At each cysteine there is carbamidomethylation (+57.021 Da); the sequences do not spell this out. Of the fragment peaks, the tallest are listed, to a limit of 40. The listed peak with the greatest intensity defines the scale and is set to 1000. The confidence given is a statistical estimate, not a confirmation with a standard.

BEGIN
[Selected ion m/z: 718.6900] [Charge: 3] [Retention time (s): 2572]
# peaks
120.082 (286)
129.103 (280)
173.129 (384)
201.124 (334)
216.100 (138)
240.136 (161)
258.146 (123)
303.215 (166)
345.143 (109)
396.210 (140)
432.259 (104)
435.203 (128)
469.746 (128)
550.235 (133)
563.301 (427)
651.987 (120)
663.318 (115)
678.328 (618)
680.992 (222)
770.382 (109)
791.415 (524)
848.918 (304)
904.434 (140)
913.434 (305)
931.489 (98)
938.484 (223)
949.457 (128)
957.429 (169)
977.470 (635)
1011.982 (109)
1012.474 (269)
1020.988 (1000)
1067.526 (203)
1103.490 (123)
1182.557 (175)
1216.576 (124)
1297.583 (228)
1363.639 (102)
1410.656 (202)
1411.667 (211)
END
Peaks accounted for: 303.215 y2 +RK; 432.259 y3 +E; 563.301 y4 +M; 678.328 y5 +D; 791.415 y6 +L; 396.210 y6++; 938.484 y7 +F; 469.746 y7++; 1067.526 y8 +E; 1182.557 y9 +D; 1297.583 y10 +D; 1410.656 y11 +L; 848.918 y14++ +GTK; 913.434 y15++ +E; 977.470 y17++ +GA; 651.987 y17+++; 1020.988 y18++ +S; 680.992 y18+++; 201.124 b2 +IS; 258.146 b3 +G; 1216.576 b12; 1363.639 b13 +F; 129.103 y1-H2O; 904.434 y15-H2O++; 1011.982 y18-H2O++; 1012.474 y18-NH3++; 240.136 b3-H2O; 173.129 a2; 216.100 int(SGA); 345.143 int(SGAE); 120.082 imm F; 1411.667 y11 M+1
Proposed peptides:
* ISGAEGTKLDDEFLDMERK - 0.99
Molecular formula: C91H148N24O34S | Calculated mass: 2153.0310 Da | Error: +7.9 ppm | Intensity explained: 89% | Bonds covered: 15 of 18 | Protein: Endophilin-A3 (SH3GL3, Q99963) | Residues: 21-39 | Protein's organism: Homo sapiens | Observed mass: 2153.048 Da | Order taken from the database: G6-K8, R18-K19

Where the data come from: Sample: Homo sapiens. Proteins were cut into peptides with trypsin. These are HCD spectra.